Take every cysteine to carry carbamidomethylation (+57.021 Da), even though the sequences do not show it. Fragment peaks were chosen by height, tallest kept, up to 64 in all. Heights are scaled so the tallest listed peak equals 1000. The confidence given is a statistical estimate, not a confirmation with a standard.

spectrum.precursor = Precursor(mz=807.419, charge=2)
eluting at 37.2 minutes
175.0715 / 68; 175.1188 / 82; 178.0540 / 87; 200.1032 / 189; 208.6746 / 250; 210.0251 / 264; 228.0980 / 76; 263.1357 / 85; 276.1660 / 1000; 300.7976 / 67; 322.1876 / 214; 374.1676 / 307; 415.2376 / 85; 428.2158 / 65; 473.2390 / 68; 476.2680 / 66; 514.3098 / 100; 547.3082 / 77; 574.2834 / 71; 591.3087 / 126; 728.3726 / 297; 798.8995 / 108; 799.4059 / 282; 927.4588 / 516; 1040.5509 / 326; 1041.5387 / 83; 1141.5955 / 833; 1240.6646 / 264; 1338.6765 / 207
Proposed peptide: SSAQVTIQAHSIDTR, firm, 99%
Modifications: none | Elemental formula: C66H112N22O25 | Calculated monoisotopic mass: 1612.8169 Da | Share of listed intensity explained: 77% | Cleavages seen: 10 of 14 | From protein: YceI-like protein (RAM_22100, A0A9R0U9P0) | Location: 56-70 | Order not shown by the fragments: A3-Q4, S11-D13
Peaks accounted for: 175.0715 b2, 175.1188 y1, 200.1032 int. AQ, 228.0980 b3-H2O, 276.1660 y2, 374.1676 b4, 473.2390 b5, 574.2834 b6, 591.3087 y5, 728.3726 y6, 798.8995 precursor-NH3++, 799.4059 y7, 927.4588 y8, 1040.5509 y9, 1141.5955 y10, 1240.6646 y11, 1338.6765 b13

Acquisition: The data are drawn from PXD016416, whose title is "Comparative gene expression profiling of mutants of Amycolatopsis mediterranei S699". Sample: Amycolatopsis mediterranei S699. Recorded for this sample: material: cells. Digestion: trypsin. The peptides were measured on Q Exactive.